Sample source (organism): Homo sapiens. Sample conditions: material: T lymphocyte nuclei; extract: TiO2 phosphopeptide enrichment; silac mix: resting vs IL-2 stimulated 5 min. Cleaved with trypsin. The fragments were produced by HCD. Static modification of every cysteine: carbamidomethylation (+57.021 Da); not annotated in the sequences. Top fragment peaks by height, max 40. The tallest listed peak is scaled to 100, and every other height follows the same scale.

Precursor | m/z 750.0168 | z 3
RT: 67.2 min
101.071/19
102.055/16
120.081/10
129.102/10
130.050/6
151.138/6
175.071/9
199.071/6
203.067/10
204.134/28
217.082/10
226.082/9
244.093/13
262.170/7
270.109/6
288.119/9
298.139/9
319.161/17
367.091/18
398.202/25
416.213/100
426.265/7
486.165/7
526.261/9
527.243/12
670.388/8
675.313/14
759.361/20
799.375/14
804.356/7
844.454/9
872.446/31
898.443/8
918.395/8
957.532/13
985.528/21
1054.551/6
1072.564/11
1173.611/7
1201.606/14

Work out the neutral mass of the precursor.
2247.029 Da, which is the difference m/z − 1.00728 multiplied by 3.

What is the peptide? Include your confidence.
DSLGTREILSEENEMQPN(deam)GK [almost certain]

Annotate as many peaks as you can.
101.071	imm(Q)
102.055	imm(E)
129.102	y1-H2O
175.071	a2
199.071	SE-H2O internal
203.067	b2
204.134	y2
217.082	SE internal
226.082	EN-H2O internal
244.093	EN internal
270.109	PN(deam)G internal
298.139	b3-H2O
319.161	y3
398.202	y4-H2O
416.213	y4
527.243	y5-NH3
675.313	y6
759.361	b7
804.356	y7
844.454	a8
872.446	b8
918.395	y8
957.532	a9
985.528	b9
1054.551	b10-H2O
1072.564	b10
1173.611	a11
1201.606	b11

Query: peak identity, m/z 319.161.
The peak at m/z 319.161 comes from y3, that is, the last 3 residues (NGK), charge 1+.